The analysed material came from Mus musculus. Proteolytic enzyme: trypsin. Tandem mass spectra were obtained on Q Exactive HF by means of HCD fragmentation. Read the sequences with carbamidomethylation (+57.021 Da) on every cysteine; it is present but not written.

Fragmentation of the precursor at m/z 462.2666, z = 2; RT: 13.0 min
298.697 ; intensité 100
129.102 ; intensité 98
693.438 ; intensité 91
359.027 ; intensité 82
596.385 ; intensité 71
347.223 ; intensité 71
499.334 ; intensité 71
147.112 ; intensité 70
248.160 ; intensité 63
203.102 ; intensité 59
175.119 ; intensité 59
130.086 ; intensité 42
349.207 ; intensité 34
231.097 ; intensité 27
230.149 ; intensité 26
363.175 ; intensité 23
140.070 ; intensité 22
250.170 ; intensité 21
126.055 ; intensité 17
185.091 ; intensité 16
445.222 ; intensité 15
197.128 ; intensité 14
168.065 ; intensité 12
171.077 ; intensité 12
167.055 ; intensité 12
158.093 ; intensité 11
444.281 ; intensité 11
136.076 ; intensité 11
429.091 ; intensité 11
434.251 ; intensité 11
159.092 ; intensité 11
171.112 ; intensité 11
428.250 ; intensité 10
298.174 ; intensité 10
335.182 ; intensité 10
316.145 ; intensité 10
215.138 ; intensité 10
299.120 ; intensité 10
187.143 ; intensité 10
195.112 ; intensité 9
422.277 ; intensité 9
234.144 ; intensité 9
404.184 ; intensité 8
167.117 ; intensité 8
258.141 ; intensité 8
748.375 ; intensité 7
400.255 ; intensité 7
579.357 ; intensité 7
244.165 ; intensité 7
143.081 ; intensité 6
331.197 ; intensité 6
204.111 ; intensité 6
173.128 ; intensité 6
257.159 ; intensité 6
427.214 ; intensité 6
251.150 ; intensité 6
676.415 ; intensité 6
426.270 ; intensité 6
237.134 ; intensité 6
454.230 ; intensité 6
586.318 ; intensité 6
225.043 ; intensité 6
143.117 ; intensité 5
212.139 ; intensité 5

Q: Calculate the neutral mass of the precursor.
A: The calculation (m/z − 1.00728) × 2 returns 922.519 Da.

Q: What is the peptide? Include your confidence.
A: TEPPPVKR
Posterior probability: 0.90

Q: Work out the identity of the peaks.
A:
- y1-17, 158.09
- internal PP-28, 167.12
- y1, 175.12
- internal PP, 195.11
- internal PV, 197.13
- a2, 203.10
- b2, 231.10
- y4^2+, 250.17
- y5^2+, 298.70
- y6^2+, 347.22
- internal PPVK, 422.28
- y4, 499.33
- y5-17, 579.36
- y5, 596.39
- y6-17, 676.42
- y6, 693.44

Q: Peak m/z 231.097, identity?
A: The peak at m/z 231.097 comes from b2, that is, the first 2 residues (TE), charge 1+.

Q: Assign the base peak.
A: m/z 298.697 is labelled y5^2+, which refers to the last 5 residues (PPVKR), charge 2+.

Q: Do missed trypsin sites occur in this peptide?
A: Missed cleavage count: 1; located after K7.

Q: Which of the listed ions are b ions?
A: b2.